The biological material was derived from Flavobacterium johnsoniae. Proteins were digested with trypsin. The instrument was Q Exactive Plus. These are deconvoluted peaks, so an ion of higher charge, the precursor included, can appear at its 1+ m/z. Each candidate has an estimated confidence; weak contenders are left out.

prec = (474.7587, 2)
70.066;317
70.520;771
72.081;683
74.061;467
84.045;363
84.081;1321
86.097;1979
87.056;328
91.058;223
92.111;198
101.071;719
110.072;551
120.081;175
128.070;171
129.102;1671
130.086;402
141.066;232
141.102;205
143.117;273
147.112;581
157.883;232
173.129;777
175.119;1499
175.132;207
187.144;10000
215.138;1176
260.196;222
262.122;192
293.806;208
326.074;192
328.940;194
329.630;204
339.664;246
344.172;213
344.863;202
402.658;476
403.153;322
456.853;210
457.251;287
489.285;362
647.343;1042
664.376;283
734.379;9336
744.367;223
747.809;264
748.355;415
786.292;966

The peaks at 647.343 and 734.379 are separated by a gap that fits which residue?
Observed 87.036, residue mass 87.032, matched to serine (S).

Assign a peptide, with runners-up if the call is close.
TISGTNTVR, 0.90

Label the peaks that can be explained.
| m/z | ion |
|---|---|
| 72.081 | immonium V |
| 74.061 | a1 |
| 86.097 | immonium L/I |
| 87.056 | immonium N |
| 175.119 | y1 |
| 187.144 | a2 |
| 215.138 | b2 |
| 647.343 | y6 |
| 734.379 | y7 |